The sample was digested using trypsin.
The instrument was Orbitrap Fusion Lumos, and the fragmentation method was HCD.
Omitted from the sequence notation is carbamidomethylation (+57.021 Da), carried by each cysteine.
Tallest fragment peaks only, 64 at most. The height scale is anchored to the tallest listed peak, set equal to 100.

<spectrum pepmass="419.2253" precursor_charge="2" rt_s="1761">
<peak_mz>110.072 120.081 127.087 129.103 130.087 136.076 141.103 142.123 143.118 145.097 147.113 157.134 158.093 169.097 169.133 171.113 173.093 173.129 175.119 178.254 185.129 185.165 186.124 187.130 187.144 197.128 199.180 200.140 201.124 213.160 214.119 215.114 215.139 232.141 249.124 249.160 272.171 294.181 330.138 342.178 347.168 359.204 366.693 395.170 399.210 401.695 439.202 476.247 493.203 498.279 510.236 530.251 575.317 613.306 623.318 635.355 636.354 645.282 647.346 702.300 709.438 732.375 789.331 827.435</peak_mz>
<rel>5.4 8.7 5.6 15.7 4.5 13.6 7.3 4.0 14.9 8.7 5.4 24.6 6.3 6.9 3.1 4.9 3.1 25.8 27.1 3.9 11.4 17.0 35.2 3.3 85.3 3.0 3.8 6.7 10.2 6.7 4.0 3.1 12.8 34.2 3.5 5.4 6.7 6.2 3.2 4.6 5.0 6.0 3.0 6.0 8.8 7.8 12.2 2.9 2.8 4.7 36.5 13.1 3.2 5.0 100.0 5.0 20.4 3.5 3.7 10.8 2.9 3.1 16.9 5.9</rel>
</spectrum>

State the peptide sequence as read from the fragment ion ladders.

Precursor m/z 419.2253 at 2+ works out to 836.436 Da neutral mass.

The y ladder begins at 19.018 (water plus a proton) and is read from the C-terminus:
y1 175.119: +156.101 = R
y2 232.141: +57.022 = G
y3 347.168: +115.027 = D
y4 510.236: +163.068 = Y
y5 623.318: +113.082 = L/I
Mass difference, last y ion to MH+: 214.13 = a gap (could be L/I + T, in either order)

Partial sequence: {214.13}LYDGR. Any L could be I.

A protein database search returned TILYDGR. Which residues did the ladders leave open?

TI accounts for the 214.13 gap (calc. 214.132).
Calculated mass 836.439 Da; observed 836.436 Da.

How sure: 90%
Explained peaks: [(175.119, "y1"), (232.141, "y2"), (347.168, "y3"), (510.236, "y4"), (623.318, "y5"), (215.139, "b2"), (158.093, "y1-NH3"), (215.114, "y2-NH3"), (330.138, "y3-NH3"), (493.203, "y4-NH3"), (197.128, "b2-H2O"), (187.144, "a2"), (136.076, "immonium Y")]
Likely co-fragmented peptide: ALLVASGDMSHR (3+), giving b2 185.129, y3 399.210, y4 530.251, y5 645.282, y6 702.300, y7 789.331